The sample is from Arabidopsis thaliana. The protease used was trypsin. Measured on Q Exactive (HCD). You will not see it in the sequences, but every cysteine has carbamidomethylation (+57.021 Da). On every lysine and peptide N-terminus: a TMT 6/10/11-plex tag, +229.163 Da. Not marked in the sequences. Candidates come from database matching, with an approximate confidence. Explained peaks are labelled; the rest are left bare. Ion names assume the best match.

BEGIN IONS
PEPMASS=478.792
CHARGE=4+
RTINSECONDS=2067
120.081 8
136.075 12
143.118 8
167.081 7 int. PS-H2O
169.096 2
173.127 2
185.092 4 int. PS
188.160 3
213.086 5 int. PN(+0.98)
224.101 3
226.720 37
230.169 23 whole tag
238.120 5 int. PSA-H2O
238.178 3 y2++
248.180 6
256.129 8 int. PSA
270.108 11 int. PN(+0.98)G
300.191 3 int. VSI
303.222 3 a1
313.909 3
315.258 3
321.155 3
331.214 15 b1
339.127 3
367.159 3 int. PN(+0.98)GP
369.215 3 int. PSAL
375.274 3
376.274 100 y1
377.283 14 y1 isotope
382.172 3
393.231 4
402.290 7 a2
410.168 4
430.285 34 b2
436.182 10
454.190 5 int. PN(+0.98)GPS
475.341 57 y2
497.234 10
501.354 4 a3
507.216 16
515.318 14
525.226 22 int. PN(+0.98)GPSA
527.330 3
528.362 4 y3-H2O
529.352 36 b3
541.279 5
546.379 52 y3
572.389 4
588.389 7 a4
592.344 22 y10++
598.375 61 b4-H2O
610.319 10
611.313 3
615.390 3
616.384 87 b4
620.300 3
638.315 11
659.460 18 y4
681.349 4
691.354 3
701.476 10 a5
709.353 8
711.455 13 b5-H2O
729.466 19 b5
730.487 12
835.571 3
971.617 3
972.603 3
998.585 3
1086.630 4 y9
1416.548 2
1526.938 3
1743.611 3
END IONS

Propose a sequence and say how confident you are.
- TVVSIPN(+0.98)GPSALAVK	highly likely

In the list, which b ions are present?
b1, b2, b3, b4 and b5.

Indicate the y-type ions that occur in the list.
y1, y2, y3, y4, y9 and y10.

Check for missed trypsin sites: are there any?
None present.

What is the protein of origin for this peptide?
Fructose-bisphosphate aldolase 1, chloroplastic (FBA1, Q9SJU4), residues 189 to 203 (other genes whose proteins hold it: 3).